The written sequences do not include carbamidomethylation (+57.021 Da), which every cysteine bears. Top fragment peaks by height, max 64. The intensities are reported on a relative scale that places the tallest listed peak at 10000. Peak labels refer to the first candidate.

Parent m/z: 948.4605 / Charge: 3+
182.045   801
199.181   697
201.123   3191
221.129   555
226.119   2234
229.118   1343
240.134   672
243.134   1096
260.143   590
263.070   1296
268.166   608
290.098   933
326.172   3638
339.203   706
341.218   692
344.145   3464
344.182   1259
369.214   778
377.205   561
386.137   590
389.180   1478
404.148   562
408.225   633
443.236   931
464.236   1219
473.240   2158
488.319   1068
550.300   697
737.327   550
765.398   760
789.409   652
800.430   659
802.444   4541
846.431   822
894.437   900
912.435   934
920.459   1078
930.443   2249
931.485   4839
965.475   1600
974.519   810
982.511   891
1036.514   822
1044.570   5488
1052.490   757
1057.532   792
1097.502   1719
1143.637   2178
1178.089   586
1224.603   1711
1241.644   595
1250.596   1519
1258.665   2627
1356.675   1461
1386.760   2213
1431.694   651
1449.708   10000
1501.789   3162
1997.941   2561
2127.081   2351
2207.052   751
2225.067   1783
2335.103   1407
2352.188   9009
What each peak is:
y3: 377.205
y4: 464.236
y7: 765.398
y8: 894.437
y9: 965.475
y10: 1036.514
y12: 1224.603
y14: 1449.708
y15++: 789.409
y17++: 912.435
y19: 1997.941
y21: 2225.067
y23++: 1250.596
b2: 243.134
b3: 344.182
b7: 846.431
y14-H2O: 1431.694
y21-H2O: 2207.052
y22-H2O: 2335.103
b3-H2O: 326.172
b4-H2O: 473.240
SSD internal: 290.098
Proposed peptide: [+27.9949]-TLTFQNISSDMKPQSTAAETSISTEK 0.85
PTMs: formylation on the N-terminus; Molecular formula: C119H195N31O47S; Theoretical neutral mass: 2842.3542 Da; Mass error: +1.9 ppm; Matched intensity: 34%; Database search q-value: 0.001; From protein: Nucleoporin NUP82 (NUP82, P40368); Organism: Saccharomyces cerevisiae; Neutral mass: 2842.360 Da; Residues the ladder does not order: T1-L2, F4-Q5, N6-I7, D10-M11, P13-Q14, S15-T16, T20-I22, T24-K26

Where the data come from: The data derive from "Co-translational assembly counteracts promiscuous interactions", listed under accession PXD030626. This sample is of Saccharomyces cerevisiae origin. Experimental condition: material: affinity pull-down eluate. Protein cleavage by trypsin. The instrument in this experiment was Orbitrap Fusion Lumos. Fragments with a clear isotope pattern were recalculated as singly charged ions.